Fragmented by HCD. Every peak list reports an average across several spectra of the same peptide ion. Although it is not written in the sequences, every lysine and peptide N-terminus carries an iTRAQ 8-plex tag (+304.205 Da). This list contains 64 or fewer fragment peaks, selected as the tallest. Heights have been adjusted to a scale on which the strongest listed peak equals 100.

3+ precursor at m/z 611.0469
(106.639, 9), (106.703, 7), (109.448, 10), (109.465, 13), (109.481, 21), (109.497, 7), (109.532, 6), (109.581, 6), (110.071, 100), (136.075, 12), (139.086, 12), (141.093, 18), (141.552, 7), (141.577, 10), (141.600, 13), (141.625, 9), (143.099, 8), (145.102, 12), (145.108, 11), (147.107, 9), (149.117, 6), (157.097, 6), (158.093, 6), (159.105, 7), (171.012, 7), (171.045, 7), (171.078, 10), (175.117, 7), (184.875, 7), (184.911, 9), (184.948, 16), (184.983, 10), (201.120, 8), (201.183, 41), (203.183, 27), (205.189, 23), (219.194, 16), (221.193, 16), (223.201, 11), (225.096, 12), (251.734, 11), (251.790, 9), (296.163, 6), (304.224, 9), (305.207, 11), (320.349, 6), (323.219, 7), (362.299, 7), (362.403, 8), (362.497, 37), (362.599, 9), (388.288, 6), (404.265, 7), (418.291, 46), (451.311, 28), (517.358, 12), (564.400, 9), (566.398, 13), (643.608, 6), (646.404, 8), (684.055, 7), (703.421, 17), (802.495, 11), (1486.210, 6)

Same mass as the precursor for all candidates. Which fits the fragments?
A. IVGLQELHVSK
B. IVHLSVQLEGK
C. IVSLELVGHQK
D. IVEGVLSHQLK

D, which is IVEGVLSHQLK. How many b and y ions match? 3 for A, 3 for B, 3 for C and 7 for D.

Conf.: 0.99
Fragment matches:
* 110.07 = Imm-H
* 305.21 = intact tag
* 418.29 = b1
* 451.31 = y1
* 517.36 = b2
* 564.40 = y2
* 646.40 = b3
* 703.42 = b4
* 802.50 = b5